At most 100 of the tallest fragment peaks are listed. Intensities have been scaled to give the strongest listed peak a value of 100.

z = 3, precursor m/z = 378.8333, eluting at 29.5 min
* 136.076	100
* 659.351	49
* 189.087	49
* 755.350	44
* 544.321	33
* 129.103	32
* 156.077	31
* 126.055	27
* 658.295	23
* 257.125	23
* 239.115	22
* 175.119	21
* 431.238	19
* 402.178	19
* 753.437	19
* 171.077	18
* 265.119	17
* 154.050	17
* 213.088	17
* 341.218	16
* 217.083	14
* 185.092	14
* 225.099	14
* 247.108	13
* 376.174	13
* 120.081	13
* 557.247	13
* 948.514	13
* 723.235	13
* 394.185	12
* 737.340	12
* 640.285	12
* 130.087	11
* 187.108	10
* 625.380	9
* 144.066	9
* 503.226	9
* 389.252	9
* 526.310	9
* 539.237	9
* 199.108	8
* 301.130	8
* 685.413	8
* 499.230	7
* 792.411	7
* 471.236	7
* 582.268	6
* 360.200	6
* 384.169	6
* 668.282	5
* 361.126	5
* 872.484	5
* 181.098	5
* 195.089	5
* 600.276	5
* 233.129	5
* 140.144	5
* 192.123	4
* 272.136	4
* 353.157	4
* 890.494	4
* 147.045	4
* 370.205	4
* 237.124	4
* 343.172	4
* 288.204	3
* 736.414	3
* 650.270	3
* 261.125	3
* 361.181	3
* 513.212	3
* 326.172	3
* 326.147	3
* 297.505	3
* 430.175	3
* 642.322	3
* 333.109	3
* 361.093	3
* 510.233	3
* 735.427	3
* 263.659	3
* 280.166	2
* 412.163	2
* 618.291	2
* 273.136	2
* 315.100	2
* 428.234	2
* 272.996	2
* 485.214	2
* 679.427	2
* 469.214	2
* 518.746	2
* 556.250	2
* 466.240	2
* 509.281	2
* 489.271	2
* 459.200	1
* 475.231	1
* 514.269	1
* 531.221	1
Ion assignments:
y1 156.077
y2 257.125
y3 394.185
y4 557.247
y5 658.295
y6 755.350
b2 217.083
y2-H2O 239.115
y3-H2O 376.174
y4-H2O 539.237
y5-H2O 640.285
y6-H2O 737.340
a2 189.087
internal TYH-H2O 384.169
internal TYH 402.178
internal PTYH 499.230
internal TYHT 503.226
internal PTYHT 600.276
Y immonium 136.076
Candidate peptides: {"SEYPTYHTH": "near certain"}
Elemental formula: C51H67N13O17; Calculated monoisotopic mass: 1133.4778 Da; Mass error: +0.2 ppm; Intensity explained: 40%; Backbone bonds with an ion: 7 of 8; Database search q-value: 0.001; Species: Homo sapiens; Observed mass: 1133.478 Da

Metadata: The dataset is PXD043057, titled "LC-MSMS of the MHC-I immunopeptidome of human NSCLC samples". The specimen is from Homo sapiens. Take into account that no protease digestion was applied to these peptides. Note that the instrument was orbitrap.